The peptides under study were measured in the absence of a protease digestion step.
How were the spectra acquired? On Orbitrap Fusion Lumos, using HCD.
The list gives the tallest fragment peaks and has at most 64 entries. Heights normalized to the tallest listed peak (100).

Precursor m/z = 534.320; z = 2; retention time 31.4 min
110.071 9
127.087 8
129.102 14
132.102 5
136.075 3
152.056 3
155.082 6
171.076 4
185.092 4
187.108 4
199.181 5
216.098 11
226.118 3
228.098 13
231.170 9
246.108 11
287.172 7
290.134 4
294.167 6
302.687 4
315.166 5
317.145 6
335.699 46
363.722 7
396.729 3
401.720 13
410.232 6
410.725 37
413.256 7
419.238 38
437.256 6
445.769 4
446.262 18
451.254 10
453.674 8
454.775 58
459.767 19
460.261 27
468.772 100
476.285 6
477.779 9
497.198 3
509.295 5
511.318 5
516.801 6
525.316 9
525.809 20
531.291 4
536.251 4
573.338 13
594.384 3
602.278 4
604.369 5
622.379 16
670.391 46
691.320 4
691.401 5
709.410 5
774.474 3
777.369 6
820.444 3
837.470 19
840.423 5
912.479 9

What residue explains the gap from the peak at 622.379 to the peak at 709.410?
The peaks are 87.031 apart, matching serine (S) with residue mass 87.032.

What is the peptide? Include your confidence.
HRSKISQVL
Confidence: 0.99

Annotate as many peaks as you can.
110.071 -> Imm-H; 132.102 -> y1; 216.098 -> internal SQ; 231.170 -> y2; 294.167 -> b2; 302.687 -> b5-H2O^2+; 315.166 -> internal SQV; 410.232 -> b7-H2O^2+; 410.725 -> b7-NH3^2+; 419.238 -> b7^2+; 446.262 -> y4; 459.767 -> b8-H2O^2+; 460.261 -> b8-NH3^2+; 468.772 -> b8^2+; 509.295 -> b4; 525.316 -> precursor-H2O^2+; 525.809 -> precursor-NH3^2+; 594.384 -> a5; 604.369 -> b5-H2O; 622.379 -> b5; 691.401 -> b6-H2O; 709.410 -> b6; 774.474 -> y7; 820.444 -> b7-NH3; 837.470 -> b7